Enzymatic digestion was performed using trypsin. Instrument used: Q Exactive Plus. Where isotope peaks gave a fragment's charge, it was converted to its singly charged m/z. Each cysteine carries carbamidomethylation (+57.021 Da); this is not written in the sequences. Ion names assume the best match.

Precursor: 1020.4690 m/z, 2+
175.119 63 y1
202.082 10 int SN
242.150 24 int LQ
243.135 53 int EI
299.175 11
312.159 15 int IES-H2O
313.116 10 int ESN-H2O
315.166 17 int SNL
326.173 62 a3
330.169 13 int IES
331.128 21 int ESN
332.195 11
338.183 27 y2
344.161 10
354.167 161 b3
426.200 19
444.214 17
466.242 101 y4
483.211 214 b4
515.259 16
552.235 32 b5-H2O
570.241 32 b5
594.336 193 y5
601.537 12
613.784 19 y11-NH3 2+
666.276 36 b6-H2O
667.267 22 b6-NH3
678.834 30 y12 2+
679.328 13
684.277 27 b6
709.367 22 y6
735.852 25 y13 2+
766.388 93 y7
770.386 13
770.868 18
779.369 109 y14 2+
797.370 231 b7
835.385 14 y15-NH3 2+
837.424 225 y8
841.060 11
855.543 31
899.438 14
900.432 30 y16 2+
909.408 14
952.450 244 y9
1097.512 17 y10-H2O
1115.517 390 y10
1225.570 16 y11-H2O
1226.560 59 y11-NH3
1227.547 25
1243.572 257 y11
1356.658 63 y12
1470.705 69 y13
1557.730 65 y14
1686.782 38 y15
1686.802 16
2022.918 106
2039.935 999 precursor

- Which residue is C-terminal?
  R, arginine.

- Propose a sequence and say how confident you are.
  #1 (-17.03)-QEIESNLQYDAGDKGAYR 99%